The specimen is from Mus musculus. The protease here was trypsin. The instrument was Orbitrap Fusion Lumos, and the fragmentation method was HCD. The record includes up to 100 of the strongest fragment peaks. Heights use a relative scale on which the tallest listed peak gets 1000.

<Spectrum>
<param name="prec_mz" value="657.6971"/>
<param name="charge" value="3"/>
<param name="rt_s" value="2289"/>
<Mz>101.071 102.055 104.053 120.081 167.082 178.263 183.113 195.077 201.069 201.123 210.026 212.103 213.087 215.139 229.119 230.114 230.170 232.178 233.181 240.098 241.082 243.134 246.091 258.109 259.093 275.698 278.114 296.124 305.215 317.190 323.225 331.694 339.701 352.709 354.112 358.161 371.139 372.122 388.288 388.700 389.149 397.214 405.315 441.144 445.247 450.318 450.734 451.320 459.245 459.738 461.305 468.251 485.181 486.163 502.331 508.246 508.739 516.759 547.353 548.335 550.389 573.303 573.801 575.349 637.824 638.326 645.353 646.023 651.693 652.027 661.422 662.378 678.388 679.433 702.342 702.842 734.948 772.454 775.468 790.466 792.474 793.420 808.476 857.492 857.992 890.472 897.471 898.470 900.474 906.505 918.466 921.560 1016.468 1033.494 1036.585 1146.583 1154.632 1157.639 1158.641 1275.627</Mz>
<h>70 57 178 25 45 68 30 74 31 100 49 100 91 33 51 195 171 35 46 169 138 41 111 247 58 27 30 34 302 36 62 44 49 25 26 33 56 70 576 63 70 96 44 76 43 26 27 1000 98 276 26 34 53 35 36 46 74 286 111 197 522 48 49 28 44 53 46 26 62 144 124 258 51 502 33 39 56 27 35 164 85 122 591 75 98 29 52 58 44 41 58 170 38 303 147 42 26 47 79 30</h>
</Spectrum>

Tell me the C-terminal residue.
Residue: lysine (K).

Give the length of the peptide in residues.
It contains 11 residues.

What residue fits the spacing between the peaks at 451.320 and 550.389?
That is a gap of 99.069, so it matches valine (V) (residue mass 99.068).

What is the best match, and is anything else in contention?
1) QEMNK[TMTpro]DLEEVK[TMTpro] (99%)

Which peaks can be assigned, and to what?
a1 at 101.071, immonium E at 102.055, immonium M at 104.053, int(DL-CO) at 201.123, int(LE-CO) at 215.139, int(DL) at 229.119, a2 at 230.114, b2-H2O at 240.098, b2-NH3 at 241.082, int(LE) at 243.134, int(MN) at 246.091, b2 at 258.109, int(EE) at 259.093, y2^2 at 275.698, intact tag at 305.215, int(DLE) at 358.161, b3-H2O at 371.139, b3-NH3 at 372.122, b3 at 389.149, y1 at 451.320, b5-H2O^2 at 459.245, b5-NH3^2 at 459.738, b5^2 at 468.251, b4-H2O at 485.181, b4-NH3 at 486.163, b6-H2O^2 at 516.759, int(NK[TMTpro]) at 547.353, int(K[TMTpro]D) at 548.335, y2 at 550.389, b7-H2O^2 at 573.303, b7-H2O^2 isotope at 573.801, b8-H2O^2 at 637.824, b8-H2O^2 isotope at 638.326, p-H2O^3 at 651.693, p-NH3^3 at 652.027, y3-H2O at 661.422, int(NK[TMTpro]D) at 662.378, y3 at 679.433, b9-H2O^2 at 702.342, b9-NH3^2 at 702.842, y7^2 at 734.948, int(NK[TMTpro]DL) at 775.468, y4-H2O at 790.466, int(MNK[TMTpro]D) at 793.420, y4 at 808.476, y9^2 at 857.492, y9^2 isotope at 857.992, b5-NH3 at 918.466, y5 at 921.560, b6-NH3 at 1033.494, y6 at 1036.585, b7-NH3 at 1146.583, b8-NH3 at 1275.627

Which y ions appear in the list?
y1, y2, y3, y4, y5, y6, y7 and y9.

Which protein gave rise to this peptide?
Apolipoprotein A-I (Apoa1, Q00623), residues 107 to 117.

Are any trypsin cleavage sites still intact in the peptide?
n = 1; after K5.

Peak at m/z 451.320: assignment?
The ion at m/z 451.320 is y1, corresponding to the last residue (K), charge 1+.